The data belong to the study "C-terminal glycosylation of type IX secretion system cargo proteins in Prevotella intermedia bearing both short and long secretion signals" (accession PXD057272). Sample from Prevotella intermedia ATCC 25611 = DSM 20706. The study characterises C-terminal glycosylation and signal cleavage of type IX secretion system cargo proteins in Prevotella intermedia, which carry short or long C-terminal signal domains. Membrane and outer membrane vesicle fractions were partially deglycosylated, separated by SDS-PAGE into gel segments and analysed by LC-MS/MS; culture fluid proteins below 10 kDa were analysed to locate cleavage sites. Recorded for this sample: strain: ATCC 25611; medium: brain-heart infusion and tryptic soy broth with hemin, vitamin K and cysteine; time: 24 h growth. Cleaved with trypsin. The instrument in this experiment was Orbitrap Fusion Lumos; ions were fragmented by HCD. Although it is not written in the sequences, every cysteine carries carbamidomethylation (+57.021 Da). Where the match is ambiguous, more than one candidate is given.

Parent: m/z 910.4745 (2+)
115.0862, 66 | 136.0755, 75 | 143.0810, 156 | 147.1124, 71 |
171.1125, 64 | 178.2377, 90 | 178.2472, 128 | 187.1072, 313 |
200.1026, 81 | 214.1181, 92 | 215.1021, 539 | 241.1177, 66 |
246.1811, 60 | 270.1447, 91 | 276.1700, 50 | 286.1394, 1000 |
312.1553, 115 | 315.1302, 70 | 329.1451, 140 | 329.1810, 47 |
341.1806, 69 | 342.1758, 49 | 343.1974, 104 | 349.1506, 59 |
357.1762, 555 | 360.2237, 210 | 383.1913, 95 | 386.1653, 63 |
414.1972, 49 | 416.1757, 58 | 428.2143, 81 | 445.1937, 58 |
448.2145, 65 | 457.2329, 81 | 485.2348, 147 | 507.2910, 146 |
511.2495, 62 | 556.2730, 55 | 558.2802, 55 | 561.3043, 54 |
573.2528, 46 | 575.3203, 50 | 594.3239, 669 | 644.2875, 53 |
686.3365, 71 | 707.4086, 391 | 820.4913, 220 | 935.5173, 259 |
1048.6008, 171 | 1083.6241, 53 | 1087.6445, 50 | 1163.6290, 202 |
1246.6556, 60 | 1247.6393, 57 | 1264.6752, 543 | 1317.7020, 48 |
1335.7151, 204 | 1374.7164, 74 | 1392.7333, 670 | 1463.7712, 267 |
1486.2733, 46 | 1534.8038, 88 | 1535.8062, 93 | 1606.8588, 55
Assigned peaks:
147.1124  y(1)
246.1811  y(2)
360.2237  y(3)
507.2910  y(4)
594.3239  y(5)
707.4086  y(6)
820.4913  y(7)
935.5173  y(8)
1048.6008  y(9)
1163.6290  y(10)
1264.6752  y(11)
1335.7151  y(12)
1392.7333  y(13)
1463.7712  y(14)
1534.8038  y(15)
215.1021  b(2)
286.1394  b(3)
357.1762  b(4)
428.2143  b(5)
485.2348  b(6)
556.2730  b(7)
343.1974  y(3)-NH3
1246.6556  y(11)-H2O
1247.6393  y(11)-NH3
1317.7020  y(12)-H2O
1374.7164  y(13)-H2O
187.1072  a(2)
329.1810  a(4)
115.0862  internal AA-CO
143.0810  internal AA
171.1125  internal VA
200.1026  internal AAG
214.1181  internal NV
349.1506  internal SFN
445.1937  internal TDLD
1535.8062  y(15) 13C
Ranked matches:
* DVAAAGATDLDIISFNVK, 99%
PTMs: none
Elemental formula: C80H130N20O28
Error: -1.0 ppm
Intensity explained: 80%
Bond coverage: 16 of 17
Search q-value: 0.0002
Measured neutral mass: 1818.934 Da